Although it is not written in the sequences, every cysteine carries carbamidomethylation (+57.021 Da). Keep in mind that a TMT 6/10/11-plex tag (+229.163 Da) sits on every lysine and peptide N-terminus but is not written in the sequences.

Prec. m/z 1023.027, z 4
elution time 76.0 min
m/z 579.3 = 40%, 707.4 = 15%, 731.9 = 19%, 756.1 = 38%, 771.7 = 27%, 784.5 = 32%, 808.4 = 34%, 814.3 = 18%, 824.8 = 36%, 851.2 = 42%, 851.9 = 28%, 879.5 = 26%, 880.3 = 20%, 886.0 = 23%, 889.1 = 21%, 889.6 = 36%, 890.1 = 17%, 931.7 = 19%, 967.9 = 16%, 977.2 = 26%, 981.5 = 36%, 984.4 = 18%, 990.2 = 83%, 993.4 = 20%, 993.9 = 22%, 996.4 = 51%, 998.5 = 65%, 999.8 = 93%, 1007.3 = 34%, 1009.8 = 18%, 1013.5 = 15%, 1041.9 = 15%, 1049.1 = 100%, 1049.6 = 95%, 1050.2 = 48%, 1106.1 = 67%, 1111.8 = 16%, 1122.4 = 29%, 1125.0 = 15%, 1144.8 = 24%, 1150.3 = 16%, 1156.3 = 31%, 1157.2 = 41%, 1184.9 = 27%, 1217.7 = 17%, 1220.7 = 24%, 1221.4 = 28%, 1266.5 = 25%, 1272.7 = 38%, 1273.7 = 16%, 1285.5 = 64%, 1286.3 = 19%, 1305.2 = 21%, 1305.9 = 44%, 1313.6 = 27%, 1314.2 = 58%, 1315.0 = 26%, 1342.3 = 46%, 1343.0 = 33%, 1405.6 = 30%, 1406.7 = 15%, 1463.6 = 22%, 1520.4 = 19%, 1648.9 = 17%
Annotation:
* 707.4 = y6
* 879.5 = y8 +GD
* 993.4 = y9 +N
* 1122.4 = y10 +E
* 1405.6 = y13 +PDA
* 731.9 = y14++ +G
* 1648.9 = y16 +EG
* 889.1 = y18++ +GA
* 996.4 = y20++ +NT
* 579.3 = b6++
* 756.1 = b10++
* 999.8 = b15++
* 1049.1 = b16++ +V
* 1106.1 = b17++ +N
* 1220.7 = b20++ +TGA
* 1285.5 = b21++ +E
* 1313.6 = b22++ +G
* 1342.3 = b23++ +G
* 1406.7 = y13 isotope
Best candidate: GWQVVKPGTVATDTVVNTGAEGGPDAENGDTGQFVR picked at isotope +1 (85%)
Mods: only the fixed ones
Protein's organism: Escherichia coli
Residues whose order the peaks leave open: G1-K6, P7-V10, A11-V15, G19-A20, P24-A26, G29-D30, T31-R36

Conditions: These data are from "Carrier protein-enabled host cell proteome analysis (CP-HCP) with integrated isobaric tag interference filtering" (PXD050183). Sample organism: Escherichia coli. Conditions of this sample: strain: DH5-alpha; material: cell lysate digest; medium: LB broth. The protease used was trypsin. Acquired on Orbitrap Fusion with CID. Fragments were measured at unit resolution, so match them within 0.5 m/z.